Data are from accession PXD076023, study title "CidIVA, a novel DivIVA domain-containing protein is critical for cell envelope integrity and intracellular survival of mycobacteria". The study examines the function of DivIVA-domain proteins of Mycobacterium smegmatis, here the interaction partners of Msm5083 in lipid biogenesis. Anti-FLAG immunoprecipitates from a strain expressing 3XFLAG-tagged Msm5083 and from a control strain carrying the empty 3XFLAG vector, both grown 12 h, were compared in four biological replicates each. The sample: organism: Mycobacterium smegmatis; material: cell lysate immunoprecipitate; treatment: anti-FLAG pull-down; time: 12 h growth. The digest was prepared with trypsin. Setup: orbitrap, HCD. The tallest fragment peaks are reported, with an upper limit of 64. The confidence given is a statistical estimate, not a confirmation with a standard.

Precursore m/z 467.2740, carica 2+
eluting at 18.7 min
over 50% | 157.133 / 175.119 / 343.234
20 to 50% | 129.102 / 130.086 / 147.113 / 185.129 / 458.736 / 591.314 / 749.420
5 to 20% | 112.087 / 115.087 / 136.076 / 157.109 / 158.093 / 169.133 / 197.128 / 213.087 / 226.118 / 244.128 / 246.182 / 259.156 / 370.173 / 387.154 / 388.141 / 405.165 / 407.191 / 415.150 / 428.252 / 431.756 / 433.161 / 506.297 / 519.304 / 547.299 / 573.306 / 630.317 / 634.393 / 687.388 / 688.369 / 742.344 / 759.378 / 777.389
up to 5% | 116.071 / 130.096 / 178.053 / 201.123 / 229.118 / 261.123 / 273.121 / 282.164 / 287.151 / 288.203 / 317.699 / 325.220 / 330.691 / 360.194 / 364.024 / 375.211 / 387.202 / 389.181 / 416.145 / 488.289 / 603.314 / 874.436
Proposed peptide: ALDKYPVK (0.99)
PTMs: none
Chemical formula: C44H72N10O12
Monoisotopic mass: 932.5331 Da
Precursor error: +0.4 ppm
Intensity explained: 63%
Cleavages seen: 7 of 7
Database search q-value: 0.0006
Neutral mass: 932.533 Da
Residues whose order the peaks leave open: none
Fragment ions:
129.102 → y(1)-H2O
130.086 → y(1)-NH3
136.076 → Imm-Y
147.113 → y(1)
157.133 → a(2)
169.133 → int. PV-CO
185.129 → b(2)
197.128 → int. PV
201.123 → int. LD-CO
229.118 → int. LD
244.128 → int. DK
246.182 → y(2)
261.123 → int. YP
317.699 → y(5)^2
343.234 → y(3)
360.194 → int. YPV
375.211 → y(6)^2
407.191 → int. DKY
428.252 → b(4)
431.756 → y(7)^2
488.289 → y(4)-H2O
506.297 → y(4)
573.306 → b(5)-H2O
591.314 → b(5)
634.393 → y(5)
688.369 → b(6)
749.420 → y(6)